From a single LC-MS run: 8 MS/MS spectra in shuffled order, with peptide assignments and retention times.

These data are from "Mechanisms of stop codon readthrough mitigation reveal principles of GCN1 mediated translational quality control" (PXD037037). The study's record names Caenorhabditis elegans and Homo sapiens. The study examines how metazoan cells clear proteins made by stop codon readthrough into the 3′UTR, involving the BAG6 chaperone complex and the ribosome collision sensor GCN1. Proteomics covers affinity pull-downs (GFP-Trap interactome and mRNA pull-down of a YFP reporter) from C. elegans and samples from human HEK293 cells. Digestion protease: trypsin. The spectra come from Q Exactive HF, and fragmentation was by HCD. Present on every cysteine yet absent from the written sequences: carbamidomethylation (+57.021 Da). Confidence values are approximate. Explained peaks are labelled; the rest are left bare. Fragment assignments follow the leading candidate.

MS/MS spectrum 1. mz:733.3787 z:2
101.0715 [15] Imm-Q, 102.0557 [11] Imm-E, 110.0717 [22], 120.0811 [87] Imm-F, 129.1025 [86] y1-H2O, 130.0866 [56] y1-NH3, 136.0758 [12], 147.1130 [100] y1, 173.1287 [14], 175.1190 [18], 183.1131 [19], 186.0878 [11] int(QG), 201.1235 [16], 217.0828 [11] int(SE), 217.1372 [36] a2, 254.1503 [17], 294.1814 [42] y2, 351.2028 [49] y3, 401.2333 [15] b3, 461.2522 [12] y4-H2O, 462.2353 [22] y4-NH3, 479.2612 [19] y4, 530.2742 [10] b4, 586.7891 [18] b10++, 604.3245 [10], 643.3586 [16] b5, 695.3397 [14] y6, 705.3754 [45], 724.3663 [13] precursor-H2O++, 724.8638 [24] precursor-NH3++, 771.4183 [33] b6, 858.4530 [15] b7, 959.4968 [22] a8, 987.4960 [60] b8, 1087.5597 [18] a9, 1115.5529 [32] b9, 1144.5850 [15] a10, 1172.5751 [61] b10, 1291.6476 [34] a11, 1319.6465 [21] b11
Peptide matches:
1. MIREIQSEQGFK - 0.99
tR = 57.4 min

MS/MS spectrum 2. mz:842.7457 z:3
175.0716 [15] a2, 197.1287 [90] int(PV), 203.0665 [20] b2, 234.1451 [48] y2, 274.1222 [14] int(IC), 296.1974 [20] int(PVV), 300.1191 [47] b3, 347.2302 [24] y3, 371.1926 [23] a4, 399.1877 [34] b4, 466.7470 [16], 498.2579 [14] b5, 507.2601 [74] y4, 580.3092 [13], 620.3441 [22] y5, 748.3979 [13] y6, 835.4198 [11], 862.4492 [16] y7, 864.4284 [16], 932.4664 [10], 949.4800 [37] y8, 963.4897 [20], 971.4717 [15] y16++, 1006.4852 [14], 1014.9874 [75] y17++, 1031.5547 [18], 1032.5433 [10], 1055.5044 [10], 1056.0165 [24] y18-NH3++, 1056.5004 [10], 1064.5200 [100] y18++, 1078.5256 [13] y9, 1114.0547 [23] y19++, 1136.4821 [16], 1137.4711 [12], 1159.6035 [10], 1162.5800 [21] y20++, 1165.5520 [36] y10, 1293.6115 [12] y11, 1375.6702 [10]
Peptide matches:
1. SDPVVSYRETVQSESNQICLSK - 0.99
tR = 103.0 min

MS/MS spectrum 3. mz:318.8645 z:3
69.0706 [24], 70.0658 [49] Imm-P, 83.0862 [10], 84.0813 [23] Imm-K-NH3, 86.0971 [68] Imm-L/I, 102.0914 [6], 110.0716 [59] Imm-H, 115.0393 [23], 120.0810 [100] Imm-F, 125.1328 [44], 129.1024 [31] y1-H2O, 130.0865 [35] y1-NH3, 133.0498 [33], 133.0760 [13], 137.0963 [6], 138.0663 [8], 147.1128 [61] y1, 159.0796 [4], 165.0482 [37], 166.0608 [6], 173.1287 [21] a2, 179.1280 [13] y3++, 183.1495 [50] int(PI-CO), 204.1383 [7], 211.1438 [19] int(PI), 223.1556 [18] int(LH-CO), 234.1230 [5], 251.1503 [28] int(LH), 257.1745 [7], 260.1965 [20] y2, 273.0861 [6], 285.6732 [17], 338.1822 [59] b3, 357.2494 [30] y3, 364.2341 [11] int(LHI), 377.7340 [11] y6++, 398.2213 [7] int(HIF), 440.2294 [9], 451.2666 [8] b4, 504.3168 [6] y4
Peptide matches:
1. SLHIFPIK - 0.99
tR = 95.0 min

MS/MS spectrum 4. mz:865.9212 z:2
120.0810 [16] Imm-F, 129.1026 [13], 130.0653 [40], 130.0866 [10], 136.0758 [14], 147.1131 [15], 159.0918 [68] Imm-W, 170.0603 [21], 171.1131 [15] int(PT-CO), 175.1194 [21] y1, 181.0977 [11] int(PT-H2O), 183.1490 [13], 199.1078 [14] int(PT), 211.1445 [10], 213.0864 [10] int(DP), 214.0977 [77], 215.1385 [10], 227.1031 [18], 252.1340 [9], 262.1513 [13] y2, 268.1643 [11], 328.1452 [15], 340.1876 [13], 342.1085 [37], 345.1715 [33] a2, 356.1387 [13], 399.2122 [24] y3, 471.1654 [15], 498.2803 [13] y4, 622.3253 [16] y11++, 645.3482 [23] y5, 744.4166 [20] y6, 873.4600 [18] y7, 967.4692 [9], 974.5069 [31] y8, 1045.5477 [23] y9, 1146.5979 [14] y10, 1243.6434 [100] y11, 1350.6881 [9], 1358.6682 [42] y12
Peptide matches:
1. WWDPTATEVFVHSR - 0.99
tR = 131.1 min

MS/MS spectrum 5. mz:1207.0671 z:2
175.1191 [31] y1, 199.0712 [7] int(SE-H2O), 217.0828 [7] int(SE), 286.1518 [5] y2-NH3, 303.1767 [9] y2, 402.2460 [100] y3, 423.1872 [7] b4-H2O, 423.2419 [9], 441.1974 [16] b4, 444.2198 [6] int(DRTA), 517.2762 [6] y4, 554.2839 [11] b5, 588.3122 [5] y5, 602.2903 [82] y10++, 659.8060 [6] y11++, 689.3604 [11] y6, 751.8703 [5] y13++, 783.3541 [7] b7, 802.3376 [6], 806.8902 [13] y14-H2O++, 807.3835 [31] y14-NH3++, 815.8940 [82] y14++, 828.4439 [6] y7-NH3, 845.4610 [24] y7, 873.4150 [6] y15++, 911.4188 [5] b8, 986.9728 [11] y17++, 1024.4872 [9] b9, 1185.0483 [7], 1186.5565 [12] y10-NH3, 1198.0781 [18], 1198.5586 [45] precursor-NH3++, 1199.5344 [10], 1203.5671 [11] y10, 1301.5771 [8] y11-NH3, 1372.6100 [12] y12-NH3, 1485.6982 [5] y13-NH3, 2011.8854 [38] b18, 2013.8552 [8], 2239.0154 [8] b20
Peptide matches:
1. (pyro)-QLSELNDQLADNEDRTADVQR - 0.99
tR = 114.2 min

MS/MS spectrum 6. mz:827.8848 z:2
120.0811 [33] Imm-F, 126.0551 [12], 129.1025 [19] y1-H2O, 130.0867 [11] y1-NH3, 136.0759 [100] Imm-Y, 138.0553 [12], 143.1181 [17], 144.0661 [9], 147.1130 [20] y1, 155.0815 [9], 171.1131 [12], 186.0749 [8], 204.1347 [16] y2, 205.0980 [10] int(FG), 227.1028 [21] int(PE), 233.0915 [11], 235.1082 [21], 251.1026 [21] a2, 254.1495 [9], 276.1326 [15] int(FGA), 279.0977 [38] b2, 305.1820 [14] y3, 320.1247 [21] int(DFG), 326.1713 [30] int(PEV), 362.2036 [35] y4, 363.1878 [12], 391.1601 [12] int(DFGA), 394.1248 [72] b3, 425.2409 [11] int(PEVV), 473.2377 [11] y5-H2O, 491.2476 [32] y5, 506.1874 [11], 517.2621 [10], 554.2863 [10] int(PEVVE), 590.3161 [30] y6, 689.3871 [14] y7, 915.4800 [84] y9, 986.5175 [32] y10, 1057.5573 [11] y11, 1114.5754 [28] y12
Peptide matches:
1. YDDFGAAPEVVEGTGK - 0.99
tR = 95.3 min

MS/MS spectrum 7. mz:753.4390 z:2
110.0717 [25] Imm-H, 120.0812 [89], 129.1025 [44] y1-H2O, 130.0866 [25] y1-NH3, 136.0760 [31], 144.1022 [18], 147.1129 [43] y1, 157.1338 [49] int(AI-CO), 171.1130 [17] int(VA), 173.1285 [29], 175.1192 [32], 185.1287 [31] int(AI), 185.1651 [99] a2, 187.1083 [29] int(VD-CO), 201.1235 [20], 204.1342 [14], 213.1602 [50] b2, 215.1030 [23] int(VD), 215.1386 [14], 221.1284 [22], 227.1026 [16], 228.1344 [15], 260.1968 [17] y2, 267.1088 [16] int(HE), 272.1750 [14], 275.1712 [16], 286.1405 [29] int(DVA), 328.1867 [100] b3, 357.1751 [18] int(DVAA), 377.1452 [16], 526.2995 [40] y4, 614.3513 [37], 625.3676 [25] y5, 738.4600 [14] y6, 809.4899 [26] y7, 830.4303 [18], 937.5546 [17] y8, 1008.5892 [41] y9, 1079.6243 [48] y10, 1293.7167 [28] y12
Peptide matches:
1. LVDVAAQAIVHELK - 0.99
tR = 123.7 min

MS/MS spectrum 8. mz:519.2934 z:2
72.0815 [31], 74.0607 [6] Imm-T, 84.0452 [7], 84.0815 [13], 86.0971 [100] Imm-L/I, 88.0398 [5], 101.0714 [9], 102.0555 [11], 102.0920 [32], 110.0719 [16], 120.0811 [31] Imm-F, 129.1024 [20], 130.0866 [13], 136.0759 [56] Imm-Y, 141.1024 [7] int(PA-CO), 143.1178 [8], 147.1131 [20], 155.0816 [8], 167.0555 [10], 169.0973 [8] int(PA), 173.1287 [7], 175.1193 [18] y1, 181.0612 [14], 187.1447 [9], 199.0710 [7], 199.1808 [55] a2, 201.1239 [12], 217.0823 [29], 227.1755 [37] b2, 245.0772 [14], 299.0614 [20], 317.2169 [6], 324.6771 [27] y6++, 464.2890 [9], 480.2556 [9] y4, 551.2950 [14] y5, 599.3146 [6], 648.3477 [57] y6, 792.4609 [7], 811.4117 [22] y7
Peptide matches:
1. ILYPATFGR - 0.99
tR = 96.2 min